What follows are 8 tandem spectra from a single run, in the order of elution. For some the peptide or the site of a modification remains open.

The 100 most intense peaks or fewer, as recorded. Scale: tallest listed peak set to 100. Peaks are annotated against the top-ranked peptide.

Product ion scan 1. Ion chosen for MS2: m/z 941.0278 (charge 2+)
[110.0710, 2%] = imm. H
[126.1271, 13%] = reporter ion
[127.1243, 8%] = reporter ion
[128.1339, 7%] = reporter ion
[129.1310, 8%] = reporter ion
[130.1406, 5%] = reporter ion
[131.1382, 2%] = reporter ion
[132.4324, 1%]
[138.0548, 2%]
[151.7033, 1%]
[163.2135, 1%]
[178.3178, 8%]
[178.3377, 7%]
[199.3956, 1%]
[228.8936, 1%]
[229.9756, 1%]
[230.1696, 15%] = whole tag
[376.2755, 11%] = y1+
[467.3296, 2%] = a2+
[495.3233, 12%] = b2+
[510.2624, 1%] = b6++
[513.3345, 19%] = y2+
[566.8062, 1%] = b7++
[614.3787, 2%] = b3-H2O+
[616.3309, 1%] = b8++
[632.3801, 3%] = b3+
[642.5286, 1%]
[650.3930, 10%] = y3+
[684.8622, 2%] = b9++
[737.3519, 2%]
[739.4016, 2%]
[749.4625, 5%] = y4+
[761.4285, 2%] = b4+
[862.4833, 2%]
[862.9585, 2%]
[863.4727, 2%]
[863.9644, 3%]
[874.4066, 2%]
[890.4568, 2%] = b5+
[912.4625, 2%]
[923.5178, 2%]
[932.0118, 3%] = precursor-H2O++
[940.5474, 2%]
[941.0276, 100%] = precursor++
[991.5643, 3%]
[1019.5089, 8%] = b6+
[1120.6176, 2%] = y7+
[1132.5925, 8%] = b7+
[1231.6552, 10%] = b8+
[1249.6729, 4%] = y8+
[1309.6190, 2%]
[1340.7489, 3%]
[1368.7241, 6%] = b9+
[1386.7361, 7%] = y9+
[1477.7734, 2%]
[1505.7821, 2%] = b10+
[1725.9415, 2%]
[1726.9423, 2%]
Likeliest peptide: (+229.16)-KHHEEEIVHHK(+229.16)
Est. probability: 0.95

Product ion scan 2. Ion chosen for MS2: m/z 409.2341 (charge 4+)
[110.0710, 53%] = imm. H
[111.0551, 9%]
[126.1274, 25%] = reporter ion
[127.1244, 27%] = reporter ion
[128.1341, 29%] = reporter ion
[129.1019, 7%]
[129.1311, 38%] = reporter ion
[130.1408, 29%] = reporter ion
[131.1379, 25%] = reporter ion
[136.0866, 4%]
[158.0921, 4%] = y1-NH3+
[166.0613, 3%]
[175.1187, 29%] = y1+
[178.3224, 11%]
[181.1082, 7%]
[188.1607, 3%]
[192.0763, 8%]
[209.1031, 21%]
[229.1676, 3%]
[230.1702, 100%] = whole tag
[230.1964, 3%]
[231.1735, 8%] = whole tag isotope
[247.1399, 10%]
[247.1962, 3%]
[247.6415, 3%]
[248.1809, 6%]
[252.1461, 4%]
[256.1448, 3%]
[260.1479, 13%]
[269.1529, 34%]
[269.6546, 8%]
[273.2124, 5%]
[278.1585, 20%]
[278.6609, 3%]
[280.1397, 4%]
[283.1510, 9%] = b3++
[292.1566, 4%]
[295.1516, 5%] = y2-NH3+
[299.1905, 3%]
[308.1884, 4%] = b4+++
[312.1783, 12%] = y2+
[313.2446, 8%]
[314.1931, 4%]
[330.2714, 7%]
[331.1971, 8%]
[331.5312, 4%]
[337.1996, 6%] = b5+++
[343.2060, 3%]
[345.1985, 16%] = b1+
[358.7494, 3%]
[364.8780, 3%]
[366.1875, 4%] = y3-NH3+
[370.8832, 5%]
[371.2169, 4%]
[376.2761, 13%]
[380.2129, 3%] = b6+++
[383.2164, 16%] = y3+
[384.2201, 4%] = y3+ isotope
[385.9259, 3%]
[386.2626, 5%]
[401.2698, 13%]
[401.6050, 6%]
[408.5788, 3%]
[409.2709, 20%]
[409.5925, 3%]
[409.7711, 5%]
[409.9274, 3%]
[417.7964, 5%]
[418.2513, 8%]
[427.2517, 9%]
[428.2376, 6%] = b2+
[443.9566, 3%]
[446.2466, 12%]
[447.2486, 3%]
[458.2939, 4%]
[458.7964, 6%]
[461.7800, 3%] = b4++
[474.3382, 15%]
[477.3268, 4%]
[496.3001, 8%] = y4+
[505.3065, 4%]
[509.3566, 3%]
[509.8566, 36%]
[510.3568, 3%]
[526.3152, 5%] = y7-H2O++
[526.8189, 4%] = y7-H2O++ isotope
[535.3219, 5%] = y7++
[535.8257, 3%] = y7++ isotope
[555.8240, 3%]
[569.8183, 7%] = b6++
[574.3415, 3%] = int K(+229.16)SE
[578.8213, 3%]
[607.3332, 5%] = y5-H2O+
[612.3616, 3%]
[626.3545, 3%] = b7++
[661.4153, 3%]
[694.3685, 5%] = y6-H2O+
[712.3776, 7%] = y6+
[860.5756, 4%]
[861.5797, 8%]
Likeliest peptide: (+229.16)-DT(-18.01)HK(+229.16)SEIAHR
Est. probability: 0.55
Competing matches: (+229.16)-DTHK(+229.16)SE(-18.01)IAHR - 0.15; (+229.16)-DTHK(+229.16)S(-18.01)EIAHR - 0.10

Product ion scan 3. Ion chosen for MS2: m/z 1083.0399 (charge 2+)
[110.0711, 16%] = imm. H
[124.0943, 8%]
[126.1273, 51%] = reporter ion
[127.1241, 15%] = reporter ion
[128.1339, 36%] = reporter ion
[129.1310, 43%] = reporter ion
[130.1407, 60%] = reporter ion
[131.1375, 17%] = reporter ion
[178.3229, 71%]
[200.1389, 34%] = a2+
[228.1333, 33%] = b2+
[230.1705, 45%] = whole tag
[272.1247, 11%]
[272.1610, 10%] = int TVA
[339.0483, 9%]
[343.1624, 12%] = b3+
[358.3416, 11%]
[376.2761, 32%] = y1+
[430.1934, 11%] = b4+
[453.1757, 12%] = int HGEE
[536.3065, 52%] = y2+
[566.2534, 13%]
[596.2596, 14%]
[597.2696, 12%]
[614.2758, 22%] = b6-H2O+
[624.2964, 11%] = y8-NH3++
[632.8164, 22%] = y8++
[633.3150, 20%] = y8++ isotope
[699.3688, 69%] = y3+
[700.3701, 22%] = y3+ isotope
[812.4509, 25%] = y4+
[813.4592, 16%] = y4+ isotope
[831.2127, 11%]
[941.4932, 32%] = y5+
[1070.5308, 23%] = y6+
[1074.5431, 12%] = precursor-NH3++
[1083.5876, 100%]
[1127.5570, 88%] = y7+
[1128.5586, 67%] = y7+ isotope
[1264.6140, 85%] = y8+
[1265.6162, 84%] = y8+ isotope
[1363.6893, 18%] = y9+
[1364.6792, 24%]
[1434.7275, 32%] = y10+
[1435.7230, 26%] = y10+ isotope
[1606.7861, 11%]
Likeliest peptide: NLDSTTVAVHGEEIYC(+57.02)K(+229.16)
Est. probability: 0.99

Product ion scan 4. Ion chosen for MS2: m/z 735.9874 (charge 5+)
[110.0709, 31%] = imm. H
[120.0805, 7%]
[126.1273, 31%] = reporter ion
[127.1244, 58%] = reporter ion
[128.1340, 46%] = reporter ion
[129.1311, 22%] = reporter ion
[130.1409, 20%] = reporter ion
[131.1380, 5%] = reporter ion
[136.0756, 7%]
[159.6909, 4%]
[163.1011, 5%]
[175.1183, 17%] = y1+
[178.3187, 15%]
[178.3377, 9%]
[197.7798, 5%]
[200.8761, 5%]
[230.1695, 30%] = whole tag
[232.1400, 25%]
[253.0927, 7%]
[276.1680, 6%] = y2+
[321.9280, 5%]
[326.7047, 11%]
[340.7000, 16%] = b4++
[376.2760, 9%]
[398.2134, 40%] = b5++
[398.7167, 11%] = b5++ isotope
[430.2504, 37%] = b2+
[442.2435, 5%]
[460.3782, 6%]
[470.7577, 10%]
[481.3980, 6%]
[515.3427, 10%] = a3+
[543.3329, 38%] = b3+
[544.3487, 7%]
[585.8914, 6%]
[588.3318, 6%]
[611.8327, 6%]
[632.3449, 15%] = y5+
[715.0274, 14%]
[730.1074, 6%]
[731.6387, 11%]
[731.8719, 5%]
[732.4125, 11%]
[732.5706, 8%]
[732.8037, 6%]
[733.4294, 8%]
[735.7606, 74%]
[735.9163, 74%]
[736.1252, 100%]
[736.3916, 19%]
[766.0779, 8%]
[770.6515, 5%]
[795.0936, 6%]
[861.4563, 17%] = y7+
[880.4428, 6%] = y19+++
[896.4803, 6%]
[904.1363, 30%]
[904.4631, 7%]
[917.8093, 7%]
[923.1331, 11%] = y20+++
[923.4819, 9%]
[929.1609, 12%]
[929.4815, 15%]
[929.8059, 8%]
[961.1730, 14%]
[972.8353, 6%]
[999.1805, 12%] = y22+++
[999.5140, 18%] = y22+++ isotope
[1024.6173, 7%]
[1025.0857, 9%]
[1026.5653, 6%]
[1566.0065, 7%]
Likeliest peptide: (+229.16)-AEIHDLQEEHIK(+229.16)ERQELEQTQNELTR at M+1
Est. probability: 0.85

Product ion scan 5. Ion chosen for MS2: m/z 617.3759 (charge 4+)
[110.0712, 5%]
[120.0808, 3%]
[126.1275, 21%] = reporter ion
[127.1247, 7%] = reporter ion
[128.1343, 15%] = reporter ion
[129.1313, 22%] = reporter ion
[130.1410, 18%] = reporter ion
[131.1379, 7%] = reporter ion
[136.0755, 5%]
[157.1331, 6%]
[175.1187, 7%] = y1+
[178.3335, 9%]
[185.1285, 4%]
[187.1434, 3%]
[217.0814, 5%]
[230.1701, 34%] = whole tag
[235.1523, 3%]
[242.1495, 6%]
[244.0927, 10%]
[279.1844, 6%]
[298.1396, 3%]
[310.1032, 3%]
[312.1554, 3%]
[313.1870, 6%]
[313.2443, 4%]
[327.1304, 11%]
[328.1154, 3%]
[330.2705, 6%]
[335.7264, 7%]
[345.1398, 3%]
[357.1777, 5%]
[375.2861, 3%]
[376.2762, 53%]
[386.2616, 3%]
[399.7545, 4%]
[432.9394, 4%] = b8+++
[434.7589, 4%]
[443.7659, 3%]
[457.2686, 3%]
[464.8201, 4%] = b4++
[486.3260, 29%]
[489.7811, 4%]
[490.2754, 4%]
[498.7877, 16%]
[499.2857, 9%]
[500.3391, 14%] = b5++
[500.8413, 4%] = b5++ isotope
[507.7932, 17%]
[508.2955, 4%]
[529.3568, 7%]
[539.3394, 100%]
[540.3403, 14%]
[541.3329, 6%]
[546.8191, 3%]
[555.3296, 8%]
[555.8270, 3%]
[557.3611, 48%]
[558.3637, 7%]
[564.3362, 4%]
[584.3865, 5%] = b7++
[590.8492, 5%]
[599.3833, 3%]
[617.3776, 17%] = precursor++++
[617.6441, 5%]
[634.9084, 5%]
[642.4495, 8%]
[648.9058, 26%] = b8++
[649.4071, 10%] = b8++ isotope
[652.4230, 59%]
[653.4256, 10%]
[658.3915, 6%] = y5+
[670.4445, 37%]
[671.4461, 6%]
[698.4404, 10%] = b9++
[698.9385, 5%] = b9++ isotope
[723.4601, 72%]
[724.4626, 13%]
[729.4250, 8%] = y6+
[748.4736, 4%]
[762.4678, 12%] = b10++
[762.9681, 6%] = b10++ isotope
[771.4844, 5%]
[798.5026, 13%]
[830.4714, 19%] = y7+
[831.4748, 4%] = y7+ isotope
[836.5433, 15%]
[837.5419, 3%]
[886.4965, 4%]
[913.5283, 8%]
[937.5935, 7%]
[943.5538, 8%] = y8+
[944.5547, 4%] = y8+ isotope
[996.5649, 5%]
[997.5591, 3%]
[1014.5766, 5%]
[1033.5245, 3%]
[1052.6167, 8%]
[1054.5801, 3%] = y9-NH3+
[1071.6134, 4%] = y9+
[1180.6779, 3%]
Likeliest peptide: VK(+229.16)NK(+229.16)APAEVQITAEQLLR
Est. probability: 0.90

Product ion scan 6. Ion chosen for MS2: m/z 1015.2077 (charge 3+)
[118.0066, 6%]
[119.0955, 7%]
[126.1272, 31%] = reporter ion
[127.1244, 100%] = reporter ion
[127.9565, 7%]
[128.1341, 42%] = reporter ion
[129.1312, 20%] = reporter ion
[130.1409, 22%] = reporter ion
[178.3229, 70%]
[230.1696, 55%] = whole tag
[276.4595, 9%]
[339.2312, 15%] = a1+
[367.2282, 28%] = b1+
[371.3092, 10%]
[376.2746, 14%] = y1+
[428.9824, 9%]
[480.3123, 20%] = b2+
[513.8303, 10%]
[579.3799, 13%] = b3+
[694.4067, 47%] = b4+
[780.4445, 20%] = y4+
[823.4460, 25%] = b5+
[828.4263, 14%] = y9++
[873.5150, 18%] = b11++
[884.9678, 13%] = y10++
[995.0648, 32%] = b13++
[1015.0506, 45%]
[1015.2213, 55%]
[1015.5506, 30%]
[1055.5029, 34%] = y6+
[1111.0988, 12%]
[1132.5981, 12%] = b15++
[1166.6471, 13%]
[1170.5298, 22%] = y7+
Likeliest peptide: (+229.16)-HLVDEPQNLIK(+229.16)QN(+0.98)C(+57.02)DQFEK(+229.16)
Est. probability: 0.99

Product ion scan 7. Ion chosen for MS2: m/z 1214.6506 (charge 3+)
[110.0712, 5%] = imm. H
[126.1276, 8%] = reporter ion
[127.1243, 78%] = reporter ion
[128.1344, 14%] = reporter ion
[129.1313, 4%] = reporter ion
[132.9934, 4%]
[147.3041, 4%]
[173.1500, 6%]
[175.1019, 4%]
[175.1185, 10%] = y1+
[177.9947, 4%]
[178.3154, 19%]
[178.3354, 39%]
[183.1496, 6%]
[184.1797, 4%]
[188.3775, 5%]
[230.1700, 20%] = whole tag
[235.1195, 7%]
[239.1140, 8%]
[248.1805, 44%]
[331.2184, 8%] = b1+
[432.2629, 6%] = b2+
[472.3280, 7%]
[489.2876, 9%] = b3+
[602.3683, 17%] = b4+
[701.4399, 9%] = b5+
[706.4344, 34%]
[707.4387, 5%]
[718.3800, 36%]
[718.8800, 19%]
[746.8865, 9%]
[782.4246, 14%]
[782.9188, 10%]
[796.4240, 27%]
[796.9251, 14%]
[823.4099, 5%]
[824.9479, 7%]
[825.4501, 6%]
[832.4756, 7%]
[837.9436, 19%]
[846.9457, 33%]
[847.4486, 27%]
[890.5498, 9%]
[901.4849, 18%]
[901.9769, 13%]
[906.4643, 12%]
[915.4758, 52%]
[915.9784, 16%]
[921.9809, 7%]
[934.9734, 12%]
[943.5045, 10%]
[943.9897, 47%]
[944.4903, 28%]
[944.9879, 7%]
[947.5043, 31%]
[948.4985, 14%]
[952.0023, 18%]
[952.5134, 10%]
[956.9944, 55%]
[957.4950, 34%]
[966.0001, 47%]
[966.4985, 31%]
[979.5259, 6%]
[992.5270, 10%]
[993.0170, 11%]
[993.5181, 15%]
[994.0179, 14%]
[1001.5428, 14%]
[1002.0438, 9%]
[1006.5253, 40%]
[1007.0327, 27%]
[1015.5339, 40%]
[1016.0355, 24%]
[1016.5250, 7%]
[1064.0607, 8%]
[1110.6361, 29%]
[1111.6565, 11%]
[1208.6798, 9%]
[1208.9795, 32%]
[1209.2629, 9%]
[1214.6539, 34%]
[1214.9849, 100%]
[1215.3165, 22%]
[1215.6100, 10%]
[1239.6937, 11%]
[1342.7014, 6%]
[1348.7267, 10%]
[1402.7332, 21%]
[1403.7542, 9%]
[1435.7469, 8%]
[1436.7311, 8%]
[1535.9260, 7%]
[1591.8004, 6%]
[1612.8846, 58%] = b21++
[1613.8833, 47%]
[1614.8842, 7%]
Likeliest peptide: (+229.16)-TTGIVETHFTFK(+229.16)DLYFK(+229.16)M(+15.99)FDVGGQR at M+1
Est. probability: 0.60

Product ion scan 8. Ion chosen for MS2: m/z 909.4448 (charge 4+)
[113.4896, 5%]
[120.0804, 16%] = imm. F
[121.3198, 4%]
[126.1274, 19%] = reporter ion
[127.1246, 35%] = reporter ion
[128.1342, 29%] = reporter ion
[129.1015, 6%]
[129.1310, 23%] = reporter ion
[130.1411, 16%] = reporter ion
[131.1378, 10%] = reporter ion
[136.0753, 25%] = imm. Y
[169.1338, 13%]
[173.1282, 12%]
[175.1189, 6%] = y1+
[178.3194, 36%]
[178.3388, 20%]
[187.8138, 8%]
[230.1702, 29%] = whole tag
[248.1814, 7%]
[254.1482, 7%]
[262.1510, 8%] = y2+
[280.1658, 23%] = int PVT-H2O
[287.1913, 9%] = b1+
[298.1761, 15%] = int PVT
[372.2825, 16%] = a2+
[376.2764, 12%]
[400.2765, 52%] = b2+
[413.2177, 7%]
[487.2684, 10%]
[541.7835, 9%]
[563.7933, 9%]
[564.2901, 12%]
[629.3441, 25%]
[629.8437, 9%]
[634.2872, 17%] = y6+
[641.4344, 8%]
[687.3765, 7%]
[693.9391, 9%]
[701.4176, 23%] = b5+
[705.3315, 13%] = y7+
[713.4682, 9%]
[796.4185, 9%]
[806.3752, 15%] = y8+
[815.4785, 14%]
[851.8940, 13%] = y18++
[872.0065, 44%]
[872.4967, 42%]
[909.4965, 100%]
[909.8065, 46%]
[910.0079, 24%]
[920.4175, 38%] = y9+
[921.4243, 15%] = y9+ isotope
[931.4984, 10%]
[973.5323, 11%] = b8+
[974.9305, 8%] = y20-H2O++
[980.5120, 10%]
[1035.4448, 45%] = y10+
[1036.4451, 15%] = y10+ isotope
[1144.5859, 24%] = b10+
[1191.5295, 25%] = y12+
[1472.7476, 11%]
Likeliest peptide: (+229.16)-GIPGFGNTGNISGAPVTYPSAGAQGVN(+0.98)NTASGNNSR
Est. probability: 0.85

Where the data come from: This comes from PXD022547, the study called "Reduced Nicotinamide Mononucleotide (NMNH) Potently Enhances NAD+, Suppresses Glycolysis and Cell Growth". The sample is from Homo sapiens. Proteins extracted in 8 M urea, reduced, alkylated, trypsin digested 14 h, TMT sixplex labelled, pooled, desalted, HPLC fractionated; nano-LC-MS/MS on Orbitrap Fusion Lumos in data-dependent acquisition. Experimental condition: material: cultured cells. Protein digestion was performed with trypsin. MS instrument: Orbitrap Fusion Lumos | fragmentation: HCD.